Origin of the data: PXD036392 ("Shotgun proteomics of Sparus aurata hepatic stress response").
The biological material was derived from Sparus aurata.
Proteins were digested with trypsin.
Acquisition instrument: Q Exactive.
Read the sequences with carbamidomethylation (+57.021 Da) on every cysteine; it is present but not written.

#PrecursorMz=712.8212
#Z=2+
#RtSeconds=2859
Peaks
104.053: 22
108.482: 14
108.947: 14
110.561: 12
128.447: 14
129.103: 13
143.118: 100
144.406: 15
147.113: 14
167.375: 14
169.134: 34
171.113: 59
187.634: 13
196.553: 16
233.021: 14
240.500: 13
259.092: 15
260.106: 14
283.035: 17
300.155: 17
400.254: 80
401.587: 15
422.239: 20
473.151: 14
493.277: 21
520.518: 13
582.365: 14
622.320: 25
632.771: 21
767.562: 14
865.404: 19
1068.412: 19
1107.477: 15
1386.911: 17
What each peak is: 147.113 y1, 422.239 y3, 493.277 y4, 622.320 y5, 865.404 y7, 171.113 b2, 300.155 b3, 129.103 y1-H2O, 1107.477 y9-H2O, 143.118 a2, 259.092 internal-EE, 104.053 imm M
Candidate: AVEEMNEEAFQK, 99%
Modifications: none
Molecular formula: C60H93N15O23S
Precursor mass error: -0.8 ppm
Bond coverage: 7 of 11
Protein's organism: Sparus aurata